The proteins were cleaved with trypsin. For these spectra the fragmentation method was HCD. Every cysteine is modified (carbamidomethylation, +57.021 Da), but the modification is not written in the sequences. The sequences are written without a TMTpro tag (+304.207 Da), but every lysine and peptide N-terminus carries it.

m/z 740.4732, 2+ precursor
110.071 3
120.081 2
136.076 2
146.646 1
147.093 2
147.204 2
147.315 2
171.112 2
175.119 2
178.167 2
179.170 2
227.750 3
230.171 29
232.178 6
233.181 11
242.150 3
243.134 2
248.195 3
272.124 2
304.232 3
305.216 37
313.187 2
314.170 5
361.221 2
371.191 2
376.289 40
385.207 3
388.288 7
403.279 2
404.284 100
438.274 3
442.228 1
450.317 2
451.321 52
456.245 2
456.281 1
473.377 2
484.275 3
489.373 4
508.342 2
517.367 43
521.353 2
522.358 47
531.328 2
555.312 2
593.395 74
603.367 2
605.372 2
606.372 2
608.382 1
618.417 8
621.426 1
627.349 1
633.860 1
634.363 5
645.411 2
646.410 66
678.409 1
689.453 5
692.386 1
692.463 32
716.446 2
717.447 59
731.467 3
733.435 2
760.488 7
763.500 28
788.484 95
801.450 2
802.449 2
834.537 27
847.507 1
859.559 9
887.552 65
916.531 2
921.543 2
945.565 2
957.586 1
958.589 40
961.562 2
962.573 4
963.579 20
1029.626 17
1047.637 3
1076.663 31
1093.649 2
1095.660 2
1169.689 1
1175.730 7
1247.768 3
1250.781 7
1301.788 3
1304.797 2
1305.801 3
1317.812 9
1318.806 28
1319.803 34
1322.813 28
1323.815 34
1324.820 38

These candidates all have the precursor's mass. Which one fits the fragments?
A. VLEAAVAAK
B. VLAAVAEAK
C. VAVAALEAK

A (VLEAAVAAK).

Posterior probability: 99%
Peak identities:
  451.321 y1 +K
  522.358 y2 +A
  593.395 y3 +A
  692.463 y4 +V
  763.500 y5 +A
  834.537 y6 +A
  963.579 y7 +E
  1076.663 y8 +L
  404.284 b1 +V
  517.367 b2 +L
  646.410 b3 +E
  717.447 b4 +A
  788.484 b5 +A
  887.552 b6 +V
  958.589 b7 +A
  1029.626 b8 +A
  945.565 y7-H2O
  376.289 a1
  489.373 a2
  618.417 a3
  689.453 a4
  760.488 a5
  859.559 a6
  731.467 prec-H2O^2
  171.112 int. AV
  242.150 int. AAV
  243.134 int. LE
  272.124 int. EAA
  313.187 int. AAVA
  314.170 int. LEA
  371.191 int. EAAV
  385.207 int. LEAA
  305.216 cleaved tag